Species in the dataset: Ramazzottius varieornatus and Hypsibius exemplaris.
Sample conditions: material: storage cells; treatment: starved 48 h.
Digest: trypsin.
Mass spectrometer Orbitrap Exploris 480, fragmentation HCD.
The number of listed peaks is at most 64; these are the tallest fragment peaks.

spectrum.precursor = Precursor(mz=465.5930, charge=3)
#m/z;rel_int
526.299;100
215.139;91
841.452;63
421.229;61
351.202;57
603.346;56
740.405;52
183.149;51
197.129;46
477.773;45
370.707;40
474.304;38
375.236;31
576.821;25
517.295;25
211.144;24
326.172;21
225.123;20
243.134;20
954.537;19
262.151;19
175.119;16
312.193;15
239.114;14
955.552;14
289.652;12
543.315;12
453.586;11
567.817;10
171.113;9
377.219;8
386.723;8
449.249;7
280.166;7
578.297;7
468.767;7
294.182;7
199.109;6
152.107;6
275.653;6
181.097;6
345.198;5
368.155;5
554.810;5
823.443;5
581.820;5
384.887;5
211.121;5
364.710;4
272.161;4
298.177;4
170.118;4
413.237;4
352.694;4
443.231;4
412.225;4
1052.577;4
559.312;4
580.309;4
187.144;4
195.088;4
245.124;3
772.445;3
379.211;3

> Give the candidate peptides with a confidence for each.
1) ELTPLTHEVISR: firm, 99%

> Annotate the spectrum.
171.113 -> int. TP-CO; 175.119 -> y1; 181.097 -> int. TP-H2O; 183.149 -> int. PL-CO; 199.109 -> int. TP; 211.121 -> int. TH-CO; 211.144 -> int. PL; 215.139 -> a2; 225.123 -> b2-H2O; 239.114 -> int. TH; 243.134 -> b2; 245.124 -> y2-NH3; 262.151 -> y2; 294.182 -> int. LTP-H2O; 312.193 -> int. LTP; 326.172 -> b3-H2O; 351.202 -> y9+++; 368.155 -> int. THE; 370.707 -> y6++; 375.236 -> y3; 384.887 -> y10+++; 412.225 -> y7-H2O++; 413.237 -> int. TPLT; 421.229 -> y7++; 449.249 -> int. PLTH; 468.767 -> y8-H2O++; 474.304 -> y4; 477.773 -> y8++; 517.295 -> y9-H2O++; 526.299 -> y9++; 567.817 -> y10-H2O++; 576.821 -> y10++; 578.297 -> int. PLTHE; 603.346 -> y5; 740.405 -> y6; 823.443 -> y7-H2O; 841.452 -> y7; 954.537 -> y8